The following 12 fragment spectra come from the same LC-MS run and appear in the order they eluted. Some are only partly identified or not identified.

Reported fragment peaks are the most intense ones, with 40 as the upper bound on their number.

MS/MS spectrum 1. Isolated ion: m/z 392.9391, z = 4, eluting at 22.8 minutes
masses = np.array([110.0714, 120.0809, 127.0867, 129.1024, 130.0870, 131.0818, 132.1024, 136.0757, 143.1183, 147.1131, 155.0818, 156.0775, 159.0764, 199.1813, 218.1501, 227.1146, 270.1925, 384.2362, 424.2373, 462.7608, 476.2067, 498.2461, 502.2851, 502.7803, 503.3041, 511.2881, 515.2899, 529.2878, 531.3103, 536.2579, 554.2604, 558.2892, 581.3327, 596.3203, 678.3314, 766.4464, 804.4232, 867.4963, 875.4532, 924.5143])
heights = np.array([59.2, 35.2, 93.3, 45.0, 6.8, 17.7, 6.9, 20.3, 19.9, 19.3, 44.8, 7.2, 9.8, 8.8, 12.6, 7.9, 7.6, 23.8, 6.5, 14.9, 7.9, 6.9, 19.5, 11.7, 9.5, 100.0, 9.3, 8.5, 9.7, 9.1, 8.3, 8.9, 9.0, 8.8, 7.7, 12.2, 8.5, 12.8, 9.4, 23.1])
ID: RLNFSHGTHEYHA (0.90)
Modified residues: none | Precursor error: -0.5 ppm | Order not fixed by the main ion series: R1-L2, H6-Y11, H12-A13
Peaks accounted for:
mz,ion
110.07,H immonium
120.08,F immonium
127.09,b2-NH3(2+)
136.08,Y immonium
227.11,y2
270.19,b2
384.24,b3
476.21,y8(2+)
531.31,b4

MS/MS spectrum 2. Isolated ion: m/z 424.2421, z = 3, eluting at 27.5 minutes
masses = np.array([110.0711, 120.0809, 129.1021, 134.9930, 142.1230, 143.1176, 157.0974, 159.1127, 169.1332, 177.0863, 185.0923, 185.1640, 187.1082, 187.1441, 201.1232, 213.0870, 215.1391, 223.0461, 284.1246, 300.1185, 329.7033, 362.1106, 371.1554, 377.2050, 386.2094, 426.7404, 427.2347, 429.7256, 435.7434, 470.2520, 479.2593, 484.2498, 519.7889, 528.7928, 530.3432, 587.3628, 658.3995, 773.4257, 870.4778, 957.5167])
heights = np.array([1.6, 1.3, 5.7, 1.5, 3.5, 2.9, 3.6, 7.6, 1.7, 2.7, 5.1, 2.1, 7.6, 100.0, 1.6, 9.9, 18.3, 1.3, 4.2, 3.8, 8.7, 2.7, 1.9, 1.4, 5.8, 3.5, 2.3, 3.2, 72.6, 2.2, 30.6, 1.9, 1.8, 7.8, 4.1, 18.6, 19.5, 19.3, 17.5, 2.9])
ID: TIVSPDAGGAKRV (0.99)
Modified residues: none | Precursor error: +0.3 ppm | Order not fixed by the main ion series: T1-I2, G9-V13
Peaks accounted for:
mz,ion
157.10,internal-SP-CO
159.11,internal-VS-CO
185.09,internal-SP
187.11,internal-VS
187.14,a2
213.09,internal-PD
215.14,b2
284.12,internal-PDA
300.12,internal-SPD
329.70,y7(2+)
371.16,internal-SPDA
426.74,y9-H2O(2+)
427.23,y9-NH3(2+)
435.74,y9(2+)
470.25,y10-H2O(2+)
479.26,y10(2+)
519.79,y11-H2O(2+)
528.79,y11(2+)
530.34,y5
587.36,y6
658.40,y7
773.43,y8
870.48,y9
957.52,y10

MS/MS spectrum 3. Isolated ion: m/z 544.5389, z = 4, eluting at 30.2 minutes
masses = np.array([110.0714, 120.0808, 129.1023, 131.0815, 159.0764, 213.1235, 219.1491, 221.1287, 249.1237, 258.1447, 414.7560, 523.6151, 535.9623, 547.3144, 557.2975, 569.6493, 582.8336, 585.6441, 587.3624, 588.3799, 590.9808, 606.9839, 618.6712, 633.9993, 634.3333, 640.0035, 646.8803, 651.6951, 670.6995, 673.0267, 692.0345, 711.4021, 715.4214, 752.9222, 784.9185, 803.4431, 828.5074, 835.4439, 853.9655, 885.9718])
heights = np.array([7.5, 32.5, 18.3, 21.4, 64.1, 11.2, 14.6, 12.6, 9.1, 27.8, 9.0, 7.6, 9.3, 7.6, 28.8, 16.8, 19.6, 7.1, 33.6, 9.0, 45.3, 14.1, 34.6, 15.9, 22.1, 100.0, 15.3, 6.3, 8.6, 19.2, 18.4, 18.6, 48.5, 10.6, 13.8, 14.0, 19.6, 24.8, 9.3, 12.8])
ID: TGVFTTM[Oxidation]EKAGAHLQGGAKRV (0.99)
Modified residues: oxidation on M7 | Precursor error: -0.1 ppm | Order not fixed by the main ion series: G11-H13, G16-V21
Peaks accounted for:
mz,ion
110.07,H immonium
120.08,F immonium
131.08,a2
159.08,b2
221.13,internal-FT-CO
249.12,internal-FT
258.14,b3
414.76,y8(2+)
523.62,y15(3+)
547.31,y11(2+)
557.30,y16(3+)
582.83,y12(2+)
587.36,y6
590.98,y17(3+)
640.00,y18(3+)
646.88,y13(2+)
673.03,y19(3+)
692.03,y20(3+)
711.40,y14(2+)
715.42,y7
752.92,y15-CH4SO(2+)
784.92,y15(2+)
803.44,y16-CH4SO(2+)
828.51,y8
835.44,y16(2+)
853.97,y17-CH4SO(2+)
885.97,y17(2+)

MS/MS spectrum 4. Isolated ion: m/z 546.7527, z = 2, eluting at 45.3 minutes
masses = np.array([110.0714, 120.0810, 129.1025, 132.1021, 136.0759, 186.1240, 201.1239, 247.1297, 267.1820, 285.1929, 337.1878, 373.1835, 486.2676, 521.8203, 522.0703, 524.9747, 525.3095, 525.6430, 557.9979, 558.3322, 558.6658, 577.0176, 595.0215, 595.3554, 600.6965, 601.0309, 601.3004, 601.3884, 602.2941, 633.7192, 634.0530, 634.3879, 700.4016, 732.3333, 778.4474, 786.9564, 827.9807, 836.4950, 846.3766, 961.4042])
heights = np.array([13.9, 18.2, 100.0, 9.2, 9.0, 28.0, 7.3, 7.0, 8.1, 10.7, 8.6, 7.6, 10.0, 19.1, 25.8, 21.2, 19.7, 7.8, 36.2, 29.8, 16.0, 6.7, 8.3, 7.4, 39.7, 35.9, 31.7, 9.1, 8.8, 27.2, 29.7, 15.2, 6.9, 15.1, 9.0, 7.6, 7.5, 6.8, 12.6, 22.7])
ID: RSEIDMNDI (0.99)
Modified residues: none | Precursor error: -0.8 ppm | Order not fixed by the main ion series: R1-E3
Peaks accounted for:
mz,ion
132.10,y1
247.13,y2
373.18,b3
486.27,b4
601.30,b5
732.33,b6
846.38,b7
961.40,b8

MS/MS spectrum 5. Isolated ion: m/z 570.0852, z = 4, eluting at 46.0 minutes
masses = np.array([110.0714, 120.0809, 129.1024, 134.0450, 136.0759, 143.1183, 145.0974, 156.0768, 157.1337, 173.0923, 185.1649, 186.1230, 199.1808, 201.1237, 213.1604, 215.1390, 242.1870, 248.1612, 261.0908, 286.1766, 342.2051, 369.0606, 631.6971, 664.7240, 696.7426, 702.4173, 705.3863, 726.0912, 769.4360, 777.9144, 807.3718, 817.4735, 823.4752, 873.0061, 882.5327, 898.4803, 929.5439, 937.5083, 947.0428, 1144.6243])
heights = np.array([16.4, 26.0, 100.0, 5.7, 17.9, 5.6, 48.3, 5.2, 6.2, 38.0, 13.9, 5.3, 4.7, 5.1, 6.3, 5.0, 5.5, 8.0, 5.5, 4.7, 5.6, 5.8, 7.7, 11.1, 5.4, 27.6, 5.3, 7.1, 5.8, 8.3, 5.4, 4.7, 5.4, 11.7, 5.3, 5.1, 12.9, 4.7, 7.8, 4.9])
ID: TALVELLKHKPKATEEQLKT (0.90)
Modified residues: none | Precursor error: +0.6 ppm | Order not fixed by the main ion series: H9-K10, P11-L18, K19-T20
Peaks accounted for:
mz,ion
110.07,H immonium
145.10,a2
173.09,b2
185.16,internal-LV-CO
213.16,internal-LV
242.19,internal-LK
248.16,y2
286.18,b3
342.21,internal-LVE
631.70,y16(3+)
664.72,y17(3+)
702.42,y18(3+)
705.39,y12(2+)
726.09,y19(3+)
769.44,y13(2+)
817.47,y14-NH3(2+)
882.53,y15(2+)
947.04,y16(2+)
1144.62,y10

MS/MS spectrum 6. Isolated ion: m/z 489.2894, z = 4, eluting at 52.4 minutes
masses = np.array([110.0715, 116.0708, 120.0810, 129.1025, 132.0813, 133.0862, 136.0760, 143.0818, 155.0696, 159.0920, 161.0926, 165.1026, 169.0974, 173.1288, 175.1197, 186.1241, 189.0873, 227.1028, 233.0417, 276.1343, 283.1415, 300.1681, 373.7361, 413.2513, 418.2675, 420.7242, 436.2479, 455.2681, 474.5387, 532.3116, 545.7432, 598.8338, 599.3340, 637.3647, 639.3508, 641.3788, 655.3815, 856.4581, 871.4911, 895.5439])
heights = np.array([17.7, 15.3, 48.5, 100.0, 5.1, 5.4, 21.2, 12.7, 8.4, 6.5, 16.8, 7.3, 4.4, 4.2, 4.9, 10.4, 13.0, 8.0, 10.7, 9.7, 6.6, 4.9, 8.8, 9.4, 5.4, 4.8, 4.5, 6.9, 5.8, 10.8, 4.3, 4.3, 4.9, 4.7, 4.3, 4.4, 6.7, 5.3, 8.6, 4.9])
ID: STGAAKAVGKVIPELNGKLT (0.45); alternatively STGAAKAVGKVLPELNGKLT (0.45)
Peaks accounted for for the leading candidate:
mz,ion
161.09,a2
189.09,b2
418.27,y4
436.25,b10(2+)
532.31,y5
655.38,b14(2+)
871.49,b10

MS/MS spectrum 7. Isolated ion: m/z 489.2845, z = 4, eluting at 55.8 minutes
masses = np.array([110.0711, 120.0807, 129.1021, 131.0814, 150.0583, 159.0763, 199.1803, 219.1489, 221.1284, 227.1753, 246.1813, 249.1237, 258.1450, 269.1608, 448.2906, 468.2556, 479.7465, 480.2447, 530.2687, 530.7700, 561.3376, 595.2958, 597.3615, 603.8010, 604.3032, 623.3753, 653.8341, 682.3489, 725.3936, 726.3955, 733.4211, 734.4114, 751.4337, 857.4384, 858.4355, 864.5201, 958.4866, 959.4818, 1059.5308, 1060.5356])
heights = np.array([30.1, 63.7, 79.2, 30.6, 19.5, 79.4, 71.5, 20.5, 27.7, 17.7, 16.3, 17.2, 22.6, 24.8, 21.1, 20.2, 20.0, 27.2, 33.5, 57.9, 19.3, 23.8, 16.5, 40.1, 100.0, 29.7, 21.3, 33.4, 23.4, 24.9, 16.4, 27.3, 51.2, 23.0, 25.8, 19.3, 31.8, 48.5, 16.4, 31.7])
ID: GAAKAVGKVIPELNGKLTGM (0.30); alternatively GAAKAVGKVLPELNGKLTGM (0.30)
Peaks accounted for for the leading candidate:
mz,ion
150.06,y1
269.16,b7-H2O(2+)
448.29,b10(2+)
561.34,b12(2+)

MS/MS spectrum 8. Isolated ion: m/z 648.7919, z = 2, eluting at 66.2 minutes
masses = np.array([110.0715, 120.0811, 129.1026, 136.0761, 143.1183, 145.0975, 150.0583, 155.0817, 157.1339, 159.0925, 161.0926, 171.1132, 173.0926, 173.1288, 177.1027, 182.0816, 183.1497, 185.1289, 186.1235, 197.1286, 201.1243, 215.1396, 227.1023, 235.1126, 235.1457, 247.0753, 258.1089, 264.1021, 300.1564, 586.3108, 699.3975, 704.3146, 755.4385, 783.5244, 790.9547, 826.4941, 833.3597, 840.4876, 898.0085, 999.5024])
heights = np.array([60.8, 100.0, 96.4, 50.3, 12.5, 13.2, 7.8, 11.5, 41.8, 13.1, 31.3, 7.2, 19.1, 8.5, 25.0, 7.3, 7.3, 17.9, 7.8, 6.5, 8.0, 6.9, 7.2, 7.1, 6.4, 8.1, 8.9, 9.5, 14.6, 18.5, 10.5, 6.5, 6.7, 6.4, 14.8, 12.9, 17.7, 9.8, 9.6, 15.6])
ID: ALDFEQEMATAA (0.90)
Modified residues: none | Precursor error: -0.9 ppm | Order not fixed by the main ion series: A1-L2, F4-T10
Peaks accounted for:
mz,ion
120.08,F immonium
157.13,a2
161.09,y2
185.13,b2
300.16,b3

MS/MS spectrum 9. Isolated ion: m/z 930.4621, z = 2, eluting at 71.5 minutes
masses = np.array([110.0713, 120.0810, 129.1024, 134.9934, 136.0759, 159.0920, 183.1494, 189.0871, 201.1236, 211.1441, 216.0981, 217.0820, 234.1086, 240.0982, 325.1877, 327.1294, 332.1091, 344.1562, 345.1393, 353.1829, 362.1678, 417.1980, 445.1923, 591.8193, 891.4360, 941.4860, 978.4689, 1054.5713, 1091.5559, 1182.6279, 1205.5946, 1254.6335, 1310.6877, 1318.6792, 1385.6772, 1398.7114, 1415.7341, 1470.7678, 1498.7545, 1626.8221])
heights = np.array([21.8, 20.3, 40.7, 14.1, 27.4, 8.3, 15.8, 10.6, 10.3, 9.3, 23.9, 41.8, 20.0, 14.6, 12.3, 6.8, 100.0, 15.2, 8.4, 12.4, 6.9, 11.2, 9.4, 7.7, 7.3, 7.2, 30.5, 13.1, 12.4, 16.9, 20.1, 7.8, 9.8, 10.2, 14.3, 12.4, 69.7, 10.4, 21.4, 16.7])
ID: SEDLPLNISREMLQQS (0.99)
Modified residues: none | Precursor error: +0.1 ppm | Order not fixed by the main ion series: S1-E2, R10-E11, Q15-S16
Peaks accounted for:
mz,ion
183.15,internal-LP-CO
189.09,a2
201.12,internal-IS
211.14,internal-LP
216.10,y2-H2O
217.08,b2
234.11,y2
325.19,internal-PLN
332.11,b3
344.16,y3-H2O
345.14,y3-NH3
362.17,y3
417.20,a4
445.19,b4
891.44,y7
978.47,y8
1091.56,y9
1205.59,y10
1254.63,b11
1318.68,y11
1385.68,b12
1398.71,y12-NH3
1415.73,y12
1470.77,a13
1498.75,b13
1626.82,b14

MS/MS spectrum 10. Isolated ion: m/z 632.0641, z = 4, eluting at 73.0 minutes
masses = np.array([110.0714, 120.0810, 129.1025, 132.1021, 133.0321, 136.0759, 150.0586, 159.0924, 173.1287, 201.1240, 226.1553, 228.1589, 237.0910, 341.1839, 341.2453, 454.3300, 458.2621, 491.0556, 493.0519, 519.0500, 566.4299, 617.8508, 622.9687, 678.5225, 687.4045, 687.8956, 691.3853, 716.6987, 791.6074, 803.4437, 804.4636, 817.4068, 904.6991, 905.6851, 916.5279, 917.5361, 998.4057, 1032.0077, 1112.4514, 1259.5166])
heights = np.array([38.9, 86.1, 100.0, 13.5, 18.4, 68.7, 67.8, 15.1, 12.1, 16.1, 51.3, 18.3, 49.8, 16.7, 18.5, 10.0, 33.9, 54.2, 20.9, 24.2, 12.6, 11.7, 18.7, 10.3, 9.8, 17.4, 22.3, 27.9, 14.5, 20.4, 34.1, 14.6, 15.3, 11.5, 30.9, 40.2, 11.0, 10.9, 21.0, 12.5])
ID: YGEKFEDENFILKHTGPGILSM (0.90)
Modified residues: none | Precursor error: -1.4 ppm | Order not fixed by the main ion series: Y1-E8, I11-G18
Peaks accounted for:
mz,ion
110.07,H immonium
120.08,F immonium
136.08,Y immonium
150.06,y1
237.09,y2
998.41,b8
1032.01,b18(2+)
1112.45,b9
1259.52,b10

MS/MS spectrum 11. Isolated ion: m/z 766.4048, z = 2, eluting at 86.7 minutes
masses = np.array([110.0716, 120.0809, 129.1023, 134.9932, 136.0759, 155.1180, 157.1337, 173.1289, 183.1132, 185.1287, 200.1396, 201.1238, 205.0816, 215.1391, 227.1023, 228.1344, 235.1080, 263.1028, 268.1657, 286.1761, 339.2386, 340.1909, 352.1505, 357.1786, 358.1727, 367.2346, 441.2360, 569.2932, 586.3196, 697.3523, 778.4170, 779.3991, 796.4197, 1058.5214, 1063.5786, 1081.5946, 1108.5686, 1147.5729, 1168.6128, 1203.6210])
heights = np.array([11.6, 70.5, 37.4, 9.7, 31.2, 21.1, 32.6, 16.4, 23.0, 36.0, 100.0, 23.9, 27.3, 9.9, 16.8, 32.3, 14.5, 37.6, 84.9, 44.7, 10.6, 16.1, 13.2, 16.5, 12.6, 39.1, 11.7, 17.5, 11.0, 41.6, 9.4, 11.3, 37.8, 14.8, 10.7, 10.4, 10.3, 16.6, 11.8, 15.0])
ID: ALTVPELTQQVFDA (0.90)
Modified residues: none | Precursor error: +1.4 ppm | Order not fixed by the main ion series: A1-L2, P5-Q10, D13-A14
Peaks accounted for:
mz,ion
120.08,F immonium
157.13,a2
185.13,b2
205.08,y2
268.17,b3-H2O
286.18,b3
352.15,y3
358.17,internal-TQQ
367.23,b4-H2O
441.24,internal-PELT
569.29,internal-PELTQ
697.35,internal-PELTQQ
1063.58,b10-H2O
1081.59,b10
1147.57,y10

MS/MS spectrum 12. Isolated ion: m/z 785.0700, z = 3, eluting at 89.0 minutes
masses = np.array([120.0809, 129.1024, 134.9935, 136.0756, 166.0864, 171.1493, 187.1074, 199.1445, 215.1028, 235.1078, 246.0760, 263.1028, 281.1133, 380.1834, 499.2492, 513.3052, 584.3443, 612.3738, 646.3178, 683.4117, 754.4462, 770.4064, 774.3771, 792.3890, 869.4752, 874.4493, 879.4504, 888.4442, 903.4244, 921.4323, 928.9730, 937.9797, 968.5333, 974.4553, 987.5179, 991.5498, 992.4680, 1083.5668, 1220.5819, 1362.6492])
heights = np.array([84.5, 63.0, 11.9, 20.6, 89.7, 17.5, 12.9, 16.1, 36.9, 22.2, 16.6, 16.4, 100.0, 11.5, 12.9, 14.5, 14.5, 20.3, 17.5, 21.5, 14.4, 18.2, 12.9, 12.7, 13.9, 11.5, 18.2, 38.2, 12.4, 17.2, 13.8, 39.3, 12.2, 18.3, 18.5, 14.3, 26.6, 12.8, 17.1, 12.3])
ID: ESKTAFQEALDAAGDKLVVVDF (0.99)
Modified residues: none | Precursor error: +1.4 ppm | Order not fixed by the main ion series: E1-Q7, L10-D11, G14-L17
Peaks accounted for:
mz,ion
120.08,F immonium
166.09,y1
171.15,internal-VV-CO
199.14,internal-VV
215.10,b4-NH3(2+)
263.10,y2-H2O
281.11,y2
380.18,y3
499.25,b5-H2O
646.32,b12(2+)
774.38,b7-H2O
792.39,b7
888.44,b17(2+)
903.42,b8-H2O
921.43,b8
928.97,b18-H2O(2+)
937.98,b18(2+)
974.46,b9-H2O
987.52,b19(2+)
991.55,y9
992.47,b9
1220.58,b11
1362.65,b13

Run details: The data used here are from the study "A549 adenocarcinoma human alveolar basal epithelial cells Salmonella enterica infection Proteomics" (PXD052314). Organisms in this study: Escherichia coli and Homo sapiens. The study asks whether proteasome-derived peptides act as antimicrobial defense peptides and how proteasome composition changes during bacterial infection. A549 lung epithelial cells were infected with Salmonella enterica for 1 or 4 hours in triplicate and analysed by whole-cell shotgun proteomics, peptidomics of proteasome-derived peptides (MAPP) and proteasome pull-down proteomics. Sample conditions: strain: A549; material: cells. Proteolytic digestion was not part of the sample preparation. Mass spectrometer: Orbitrap Exploris 480. Fragmentation method: HCD.